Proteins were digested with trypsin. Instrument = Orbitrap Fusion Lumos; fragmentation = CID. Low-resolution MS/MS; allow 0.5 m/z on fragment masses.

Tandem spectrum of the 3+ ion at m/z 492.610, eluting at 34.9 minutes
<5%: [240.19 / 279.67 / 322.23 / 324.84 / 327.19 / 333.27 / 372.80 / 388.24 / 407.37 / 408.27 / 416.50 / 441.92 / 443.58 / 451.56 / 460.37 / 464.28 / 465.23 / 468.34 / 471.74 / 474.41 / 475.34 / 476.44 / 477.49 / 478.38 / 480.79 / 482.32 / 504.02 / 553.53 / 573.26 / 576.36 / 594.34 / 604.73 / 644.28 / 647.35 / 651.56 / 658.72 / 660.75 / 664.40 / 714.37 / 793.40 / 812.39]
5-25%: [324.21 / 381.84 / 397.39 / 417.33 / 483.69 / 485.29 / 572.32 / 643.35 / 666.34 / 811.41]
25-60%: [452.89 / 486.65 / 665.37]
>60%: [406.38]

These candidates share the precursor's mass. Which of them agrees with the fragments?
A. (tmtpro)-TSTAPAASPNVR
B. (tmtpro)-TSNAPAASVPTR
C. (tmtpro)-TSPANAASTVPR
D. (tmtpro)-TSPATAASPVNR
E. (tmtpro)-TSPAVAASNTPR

(tmtpro)-TSTAPAASPNVR, listed as A. Matching the b and y ions to the spectrum gives 11 for A, 3 for B, 4 for C, 9 for D and 4 for E.

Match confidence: confident, 99%
Fragment matches: 381.84 b5++, 397.39 y8-H2O++, 406.38 y8++, 417.33 b6++, 441.92 y9++, 452.89 b7++, 468.34 y4-NH3, 483.69 y10-NH3++ or y10-H2O++, 485.29 y4, 486.65 p-H2O+++, 572.32 y5, 573.26 y5 isotope, 576.36 b3-H2O, 594.34 b3, 643.35 y6, 644.28 y6 isotope, 665.37 b4, 666.34 b4 isotope, 714.37 y7, 811.41 y8, 812.39 y8 isotope